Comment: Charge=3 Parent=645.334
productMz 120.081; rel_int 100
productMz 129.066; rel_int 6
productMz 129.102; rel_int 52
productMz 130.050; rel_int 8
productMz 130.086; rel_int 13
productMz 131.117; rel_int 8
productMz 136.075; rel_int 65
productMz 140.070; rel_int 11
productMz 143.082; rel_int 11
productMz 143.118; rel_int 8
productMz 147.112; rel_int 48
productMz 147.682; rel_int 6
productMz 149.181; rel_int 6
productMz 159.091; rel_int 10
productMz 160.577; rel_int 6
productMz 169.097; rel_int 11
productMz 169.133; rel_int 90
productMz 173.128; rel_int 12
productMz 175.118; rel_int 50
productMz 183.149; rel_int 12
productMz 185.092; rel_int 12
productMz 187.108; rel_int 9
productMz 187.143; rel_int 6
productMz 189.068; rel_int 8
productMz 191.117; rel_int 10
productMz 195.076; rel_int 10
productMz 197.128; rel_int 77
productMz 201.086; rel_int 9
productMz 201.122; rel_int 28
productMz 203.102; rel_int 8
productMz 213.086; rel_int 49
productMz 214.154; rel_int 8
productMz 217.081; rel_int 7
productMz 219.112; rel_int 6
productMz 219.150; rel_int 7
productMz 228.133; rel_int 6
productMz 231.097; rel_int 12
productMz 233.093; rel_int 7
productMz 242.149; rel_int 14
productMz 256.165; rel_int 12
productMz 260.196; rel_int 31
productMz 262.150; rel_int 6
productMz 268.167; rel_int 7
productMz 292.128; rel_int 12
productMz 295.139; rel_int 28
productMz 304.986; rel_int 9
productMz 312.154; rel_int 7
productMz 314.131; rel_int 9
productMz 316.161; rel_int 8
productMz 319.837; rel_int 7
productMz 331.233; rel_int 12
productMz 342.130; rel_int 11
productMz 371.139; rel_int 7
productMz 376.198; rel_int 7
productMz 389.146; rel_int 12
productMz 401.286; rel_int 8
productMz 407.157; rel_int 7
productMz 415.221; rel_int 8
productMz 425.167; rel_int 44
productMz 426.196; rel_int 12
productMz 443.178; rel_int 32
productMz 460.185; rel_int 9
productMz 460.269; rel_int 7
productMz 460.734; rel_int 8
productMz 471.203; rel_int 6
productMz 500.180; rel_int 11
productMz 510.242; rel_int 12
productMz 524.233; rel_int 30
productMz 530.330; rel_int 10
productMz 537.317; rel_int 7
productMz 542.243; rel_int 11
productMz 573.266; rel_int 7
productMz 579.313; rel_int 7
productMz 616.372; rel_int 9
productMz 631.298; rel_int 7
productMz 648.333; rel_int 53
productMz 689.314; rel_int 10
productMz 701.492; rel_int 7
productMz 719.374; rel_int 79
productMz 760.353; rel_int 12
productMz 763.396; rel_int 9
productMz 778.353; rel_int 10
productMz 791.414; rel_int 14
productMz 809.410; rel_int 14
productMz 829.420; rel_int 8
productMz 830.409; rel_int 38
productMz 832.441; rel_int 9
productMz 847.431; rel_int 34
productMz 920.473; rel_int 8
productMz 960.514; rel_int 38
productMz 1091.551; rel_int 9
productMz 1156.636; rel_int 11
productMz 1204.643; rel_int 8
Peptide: ETETVFAPVIQAGMEALK (high)
Modified residues: none
Chemical formula: C86H140N20O28S
Monoisotopic mass: 1932.9867 Da
Backbone bonds with an ion: 10 of 17
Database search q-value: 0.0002
Source protein: SEC24 homolog C, COPII coat complex component (Sec24c, G3X972)
Position in protein: 616-633
Species: Mus musculus
Measured neutral mass: 1932.980 Da
Order not fixed by the main ion series: E1-T2, E3-A7, P8-V9, G13-M14
Identified fragments: 120.08 = F immonium, 129.10 = y(1)-H2O, 130.09 = y(1)-NH3, 147.11 = y(1), 203.10 = a(2), 213.09 = b(2)-H2O, 231.10 = b(2), 260.20 = y(2), 268.17 = APV internal, 316.16 = y(6)-NH3 2+, 331.23 = y(3), 342.13 = b(3)-H2O, 389.15 = AGME internal, 443.18 = b(4)-H2O, 460.27 = y(4), 542.24 = b(5)-H2O, 648.33 = y(6), 689.31 = b(6)-H2O, 719.37 = y(7), 760.35 = b(7)-H2O, 778.35 = b(7), 829.42 = y(8)-H2O, 830.41 = y(8)-NH3, 847.43 = y(8), 960.51 = y(9), 1156.64 = y(11)

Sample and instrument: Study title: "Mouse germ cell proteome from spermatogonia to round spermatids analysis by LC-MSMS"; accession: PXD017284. Species sampled: Mus musculus. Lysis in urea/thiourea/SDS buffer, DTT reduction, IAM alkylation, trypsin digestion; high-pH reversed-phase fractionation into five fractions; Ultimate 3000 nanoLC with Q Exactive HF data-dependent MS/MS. The sample: material: male germ cells; fraction: fraction 3. For digestion, trypsin was used. The measurements used Q Exactive HF as the mass spectrometer and HCD for fragmentation.